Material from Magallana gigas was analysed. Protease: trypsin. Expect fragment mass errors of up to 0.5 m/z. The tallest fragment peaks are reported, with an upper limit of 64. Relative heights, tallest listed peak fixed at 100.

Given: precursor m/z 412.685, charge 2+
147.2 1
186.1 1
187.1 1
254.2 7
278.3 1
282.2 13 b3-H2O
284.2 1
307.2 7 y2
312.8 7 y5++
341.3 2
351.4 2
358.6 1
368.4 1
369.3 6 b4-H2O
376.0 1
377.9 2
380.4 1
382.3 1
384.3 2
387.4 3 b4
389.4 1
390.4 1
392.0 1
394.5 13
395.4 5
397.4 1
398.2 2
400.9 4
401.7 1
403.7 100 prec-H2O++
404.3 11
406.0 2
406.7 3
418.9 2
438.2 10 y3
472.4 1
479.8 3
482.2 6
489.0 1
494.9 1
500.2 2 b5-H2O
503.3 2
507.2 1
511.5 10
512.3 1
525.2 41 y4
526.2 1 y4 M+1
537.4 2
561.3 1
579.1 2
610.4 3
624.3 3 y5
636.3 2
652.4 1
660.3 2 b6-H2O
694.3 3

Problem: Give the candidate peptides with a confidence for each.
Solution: EAVSMC(+57.02)K
Confidence: firm
Other contenders: none found

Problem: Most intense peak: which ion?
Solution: The ion observed at m/z 403.7 is prec-H2O++. It represents the whole peptide after loss of water.

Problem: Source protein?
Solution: Protein kinase C (A0A8W8J680), residues 554 to 560; the same sequence is also encoded elsewhere (other genes: 2).